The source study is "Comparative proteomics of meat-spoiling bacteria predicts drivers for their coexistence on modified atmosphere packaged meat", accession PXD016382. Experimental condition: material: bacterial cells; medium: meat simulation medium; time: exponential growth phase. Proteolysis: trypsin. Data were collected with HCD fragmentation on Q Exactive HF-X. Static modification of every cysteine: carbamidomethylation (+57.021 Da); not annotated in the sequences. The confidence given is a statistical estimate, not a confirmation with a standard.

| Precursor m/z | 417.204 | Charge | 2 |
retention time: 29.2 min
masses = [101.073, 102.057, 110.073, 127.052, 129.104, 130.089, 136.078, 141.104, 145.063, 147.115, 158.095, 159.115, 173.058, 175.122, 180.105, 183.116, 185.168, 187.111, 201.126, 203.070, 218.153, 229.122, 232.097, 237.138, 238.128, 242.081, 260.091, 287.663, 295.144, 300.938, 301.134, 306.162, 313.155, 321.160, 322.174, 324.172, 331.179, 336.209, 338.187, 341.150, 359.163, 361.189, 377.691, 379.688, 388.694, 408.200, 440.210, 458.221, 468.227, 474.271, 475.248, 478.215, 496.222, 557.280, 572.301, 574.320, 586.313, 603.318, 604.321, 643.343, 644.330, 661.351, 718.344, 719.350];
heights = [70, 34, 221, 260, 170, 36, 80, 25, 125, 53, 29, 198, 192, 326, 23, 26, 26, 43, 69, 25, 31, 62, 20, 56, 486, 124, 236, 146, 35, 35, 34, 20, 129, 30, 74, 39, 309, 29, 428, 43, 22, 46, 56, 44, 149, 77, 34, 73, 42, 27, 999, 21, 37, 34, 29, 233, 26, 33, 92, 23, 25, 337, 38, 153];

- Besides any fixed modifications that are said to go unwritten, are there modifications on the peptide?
  No, there is none to report.

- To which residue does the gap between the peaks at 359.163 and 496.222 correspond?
  A gap of 137.059 fits histidine (H), residue mass 137.059.

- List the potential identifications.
  GDSVHYR
Conf.: confident

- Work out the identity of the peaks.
  110.073	immonium H
136.078	immonium Y
145.063	a(2)+
158.095	y(1)-NH3+
159.115	int(SV-CO)
173.058	b(2)+
175.122	y(1)+
187.111	int(SV)
203.070	int(DS)
232.097	a(3)+
237.138	int(VH)
242.081	b(3)-H2O+
260.091	b(3)+
287.663	y(4)++
301.134	int(HY)
306.162	int(SVH-H2O)
321.160	y(2)-NH3+
322.174	y(5)-H2O++
324.172	int(SVH)
331.179	y(5)++
338.187	y(2)+
341.150	b(4)-H2O+
359.163	b(4)+
379.688	y(6)-H2O++
388.694	y(6)++
408.200	prec-H2O++
458.221	y(3)-NH3+
468.227	a(5)+
475.248	y(3)+
478.215	b(5)-H2O+
496.222	b(5)+
574.320	y(4)+
643.343	y(5)-H2O+
644.330	y(5)-NH3+
661.351	y(5)+

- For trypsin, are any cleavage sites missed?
  No site was missed.

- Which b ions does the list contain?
  b2, b3, b4 and b5.